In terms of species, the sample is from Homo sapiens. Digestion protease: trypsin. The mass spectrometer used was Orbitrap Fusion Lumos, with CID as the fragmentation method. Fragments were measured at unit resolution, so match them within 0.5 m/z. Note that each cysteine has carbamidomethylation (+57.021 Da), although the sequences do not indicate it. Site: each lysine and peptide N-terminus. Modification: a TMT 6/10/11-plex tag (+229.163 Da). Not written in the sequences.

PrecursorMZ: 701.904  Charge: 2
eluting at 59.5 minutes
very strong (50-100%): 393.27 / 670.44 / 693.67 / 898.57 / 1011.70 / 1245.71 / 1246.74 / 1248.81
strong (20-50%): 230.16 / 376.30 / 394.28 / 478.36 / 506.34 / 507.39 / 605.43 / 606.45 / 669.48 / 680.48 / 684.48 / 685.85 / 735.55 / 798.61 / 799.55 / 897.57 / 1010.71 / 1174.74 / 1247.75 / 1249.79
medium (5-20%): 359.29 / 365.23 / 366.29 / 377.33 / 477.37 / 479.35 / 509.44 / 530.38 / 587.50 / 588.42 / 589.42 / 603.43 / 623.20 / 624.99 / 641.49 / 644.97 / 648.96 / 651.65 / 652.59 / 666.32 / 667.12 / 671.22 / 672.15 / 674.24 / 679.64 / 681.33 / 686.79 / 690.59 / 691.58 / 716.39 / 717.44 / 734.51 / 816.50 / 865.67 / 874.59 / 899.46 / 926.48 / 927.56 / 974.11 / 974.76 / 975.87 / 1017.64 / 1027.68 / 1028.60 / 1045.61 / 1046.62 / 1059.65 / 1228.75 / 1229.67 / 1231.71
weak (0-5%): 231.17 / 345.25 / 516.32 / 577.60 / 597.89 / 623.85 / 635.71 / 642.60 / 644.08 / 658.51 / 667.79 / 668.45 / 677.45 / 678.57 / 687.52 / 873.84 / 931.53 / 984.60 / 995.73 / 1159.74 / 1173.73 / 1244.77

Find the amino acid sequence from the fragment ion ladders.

The precursor, m/z 701.904 with charge state 2+, has neutral mass 1401.793 Da.

For the y series, read from the C-terminus and start from water plus a proton (19.018):
y1 376.30: +357.28 = K(+229.16)
y2 477.37: +101.07 = T
y3 605.43: +128.06 = Q
y4 734.51: +129.08 = E
y5 897.57: +163.06 = Y
y6 1010.71: +113.14 = L/I
The gap from the last y ion to the whole peptide (MH+) is 392.09, which corresponds to Y with the terminal +229.16

Reading the b ions from the N-terminus, with a proton (1.007) as the start:
b1 393.27: +392.26 = Y with the terminal +229.16
b2 506.34: +113.07 = L/I
b3 669.48: +163.14 = Y
b4 798.61: +129.13 = E
b5 926.48: +127.87 = Q
b6 1027.68: +101.20 = T
Beyond the last b ion, up to the whole peptide (MH+, less water): 357.11 = K(+229.16)

So the match is YIYEQTK, and its mass works out to 1401.791 Da. Telling L from I takes more than these masses.

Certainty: 99%
Fragment assignments: y1 (376.30), y2 (477.37), y3 (605.43), y4 (734.51), y5 (897.57), y6 (1010.71), b1 (393.27), b2 (506.34), b3 (669.48), b4 (798.61), b5 (926.48), b6 (1027.68), y3-H2O (587.50), y3-NH3 (588.42), y4-H2O (716.39), a1 (365.23), a2 (478.36), a3 (641.49), y1 M+1 (377.33)